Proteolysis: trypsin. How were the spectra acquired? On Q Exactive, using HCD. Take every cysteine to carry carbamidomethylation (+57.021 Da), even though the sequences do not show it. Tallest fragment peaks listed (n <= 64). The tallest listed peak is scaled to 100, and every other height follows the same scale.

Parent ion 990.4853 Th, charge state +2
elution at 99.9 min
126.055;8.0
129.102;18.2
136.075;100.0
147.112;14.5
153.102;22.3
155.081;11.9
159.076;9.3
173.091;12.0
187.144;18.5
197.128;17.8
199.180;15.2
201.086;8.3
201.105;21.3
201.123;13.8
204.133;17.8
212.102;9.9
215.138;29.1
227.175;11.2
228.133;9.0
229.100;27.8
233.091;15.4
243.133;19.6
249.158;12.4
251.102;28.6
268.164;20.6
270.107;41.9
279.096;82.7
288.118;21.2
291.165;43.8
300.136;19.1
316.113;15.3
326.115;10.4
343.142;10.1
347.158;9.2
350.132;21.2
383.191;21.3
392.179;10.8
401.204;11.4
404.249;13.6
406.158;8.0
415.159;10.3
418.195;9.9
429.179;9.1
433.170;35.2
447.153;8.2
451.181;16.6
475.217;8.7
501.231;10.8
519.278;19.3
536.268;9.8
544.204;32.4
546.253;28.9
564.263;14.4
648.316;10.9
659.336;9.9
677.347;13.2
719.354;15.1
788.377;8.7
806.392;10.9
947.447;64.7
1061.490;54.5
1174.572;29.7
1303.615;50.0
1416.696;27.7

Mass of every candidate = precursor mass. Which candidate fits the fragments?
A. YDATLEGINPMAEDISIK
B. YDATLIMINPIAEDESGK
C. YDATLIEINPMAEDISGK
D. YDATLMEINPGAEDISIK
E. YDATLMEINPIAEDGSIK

C, peptide YDATLIEINPMAEDISGK.

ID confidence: 0.99
Peak labels: 147.112 -> y1 | 204.133 -> y2 | 291.165 -> y3 | 404.249 -> y4 | 519.278 -> y5 | 648.316 -> y6 | 719.354 -> y7 | 947.447 -> y9 | 1061.490 -> y10 | 1174.572 -> y11 | 1303.615 -> y12 | 1416.696 -> y13 | 279.096 -> b2 | 350.132 -> b3 | 451.181 -> b4 | 564.263 -> b5 | 677.347 -> b6 | 806.392 -> b7 | 129.102 -> y1-H2O | 433.170 -> b4-H2O | 546.253 -> b5-H2O | 659.336 -> b6-H2O | 788.377 -> b7-H2O | 251.102 -> a2 | 536.268 -> a5 | 155.081 -> int(AT-H2O) | 173.091 -> int(AT) | 187.144 -> int(TL-CO) | 197.128 -> int(TL-H2O) | 199.180 -> int(LI-CO) | 201.086 -> int(AE) | 201.105 -> int(PM-CO) | 201.123 -> int(IS) | 212.102 -> int(NP) | 215.138 -> int(TL) | 227.175 -> int(LI) | 228.133 -> int(IN) | 229.100 -> int(PM) | 243.133 -> int(IE) | 270.107 -> int(DAT-H2O) | 288.118 -> int(DAT) | 300.136 -> int(PMA) | 316.113 -> int(AED) | 343.142 -> int(NPM) | 401.204 -> int(DATL) | 429.179 -> int(PMAE) | 447.153 -> int(MAED) | 544.204 -> int(PMAED) | 136.075 -> imm Y